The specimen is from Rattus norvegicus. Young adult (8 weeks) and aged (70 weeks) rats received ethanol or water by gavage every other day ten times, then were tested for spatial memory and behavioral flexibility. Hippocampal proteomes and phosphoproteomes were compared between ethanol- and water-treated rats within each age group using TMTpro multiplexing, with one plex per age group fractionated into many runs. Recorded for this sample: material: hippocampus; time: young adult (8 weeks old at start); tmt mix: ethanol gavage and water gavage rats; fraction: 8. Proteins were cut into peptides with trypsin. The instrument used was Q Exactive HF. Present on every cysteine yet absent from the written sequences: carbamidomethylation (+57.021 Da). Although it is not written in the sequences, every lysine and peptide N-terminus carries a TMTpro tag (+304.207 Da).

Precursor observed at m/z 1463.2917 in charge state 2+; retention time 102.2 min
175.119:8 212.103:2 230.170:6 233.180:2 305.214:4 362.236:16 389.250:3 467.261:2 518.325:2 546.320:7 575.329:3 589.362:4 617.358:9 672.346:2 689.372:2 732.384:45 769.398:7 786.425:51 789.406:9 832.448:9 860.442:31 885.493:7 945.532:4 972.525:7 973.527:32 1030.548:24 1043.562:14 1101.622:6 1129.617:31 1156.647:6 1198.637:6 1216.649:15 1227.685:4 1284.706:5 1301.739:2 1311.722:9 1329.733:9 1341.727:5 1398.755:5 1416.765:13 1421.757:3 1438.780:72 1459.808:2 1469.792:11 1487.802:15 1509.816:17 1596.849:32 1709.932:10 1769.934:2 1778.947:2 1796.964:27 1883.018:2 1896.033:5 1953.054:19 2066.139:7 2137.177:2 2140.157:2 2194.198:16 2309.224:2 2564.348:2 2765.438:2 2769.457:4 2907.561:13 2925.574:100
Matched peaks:
2925.574,p
1438.780,y14
786.425,y6
732.384,b5
1596.849,y16
973.527,b8
860.442,b7
1129.617,b10
1796.964,y18
1030.548,b9
1953.054,y20
1509.816,y15
2194.198,y23
362.236,b1
1216.649,b11
1487.802,b14
1043.562,y9
1416.765,b13
1469.792,b14-H2O
1709.932,y17
1311.722,b12-H2O
832.448,a7
789.406,b6
1329.733,b12
617.358,b4
175.119,y1
769.398,y6-NH3
972.525,y8
885.493,y7
2066.139,y21
546.320,b3
1198.637,b11-H2O
1101.622,a10
1156.647,y10
1398.755,b13-H2O
1341.727,y13
1896.033,y19
1284.706,y12
945.532,a8
305.214,whole tag
589.362,a4
1227.685,y11
1421.757,y14-NH3
575.329,y4
389.250,y3
1459.808,a14
1301.739,a12
672.346,y5-NH3
2309.224,y24
1883.018,b19
2564.348,y27
689.372,y5
518.325,a3
2140.157,b22
212.103,internal PN
1769.934,b18
1778.947,y18-H2O
467.261,internal PGGAIA
2137.177,y22
Sequence: GPSADGALGVSISAPGGAIASVPNWTLR (near certain)
Modifications: only the fixed ones | Molecular formula: C123[13C]7H210N34[15N]2O40 | Calculated mass: 2924.5681 Da | Error: +0.3 ppm | Intensity explained: 97% | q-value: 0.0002 | From protein: Tripeptidyl-peptidase 2 (Tpp2, Q64560) | Residues: 413-440 | Species: Rattus norvegicus